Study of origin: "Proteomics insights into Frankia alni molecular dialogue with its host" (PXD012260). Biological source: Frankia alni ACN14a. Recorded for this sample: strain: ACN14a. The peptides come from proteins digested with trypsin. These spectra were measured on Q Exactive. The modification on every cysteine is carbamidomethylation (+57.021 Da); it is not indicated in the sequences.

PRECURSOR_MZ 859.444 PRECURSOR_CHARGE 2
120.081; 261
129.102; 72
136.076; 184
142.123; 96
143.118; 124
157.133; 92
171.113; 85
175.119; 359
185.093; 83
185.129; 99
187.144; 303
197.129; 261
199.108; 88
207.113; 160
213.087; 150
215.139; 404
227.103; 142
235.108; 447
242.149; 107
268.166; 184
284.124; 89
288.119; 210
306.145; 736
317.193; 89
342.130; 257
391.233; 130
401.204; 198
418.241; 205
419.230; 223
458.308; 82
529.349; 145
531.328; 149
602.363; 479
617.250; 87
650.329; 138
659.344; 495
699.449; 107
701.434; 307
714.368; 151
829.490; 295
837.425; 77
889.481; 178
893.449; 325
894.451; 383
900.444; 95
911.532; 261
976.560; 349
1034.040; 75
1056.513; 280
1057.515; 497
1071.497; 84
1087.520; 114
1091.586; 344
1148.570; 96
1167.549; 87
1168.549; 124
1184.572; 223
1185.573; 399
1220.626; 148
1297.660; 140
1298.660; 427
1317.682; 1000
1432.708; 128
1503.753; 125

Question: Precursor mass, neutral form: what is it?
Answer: 1716.873 Da, found by subtracting 1.00728 from the m/z and multiplying the difference by 2.

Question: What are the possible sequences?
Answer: LTADPEDFQVALTAAR [secure, 99%]

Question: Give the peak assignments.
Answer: 120.081 [Imm-F]; 143.118 [int. VA-CO]; 157.133 [int. AL-CO]; 171.113 [int. VA]; 175.119 [y1]; 185.093 [int. DP-CO]; 185.129 [int. AL]; 187.144 [a2]; 197.129 [b2-H2O]; 199.108 [int. PE-CO]; 213.087 [int. DP]; 215.139 [b2]; 227.103 [int. PE]; 268.166 [b3-H2O]; 284.124 [int. ADP]; 288.119 [int. TAD]; 317.193 [y3]; 342.130 [int. DPE]; 401.204 [b4]; 418.241 [y4]; 531.328 [y5]; 602.363 [y6]; 659.344 [y12^2]; 701.434 [y7]; 829.490 [y8]; 976.560 [y9]; 1091.586 [y10]; 1220.626 [y11]; 1317.682 [y12]; 1432.708 [y13]; 1503.753 [y14]

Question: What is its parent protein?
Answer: Uncharacterized protein (FRAAL2692, Q0RMB3), residues 265 to 280.

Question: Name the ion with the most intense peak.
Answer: You are looking at y12 at m/z 1317.682, which corresponds to the last 12 residues (PEDFQVALTAAR), charge 1+.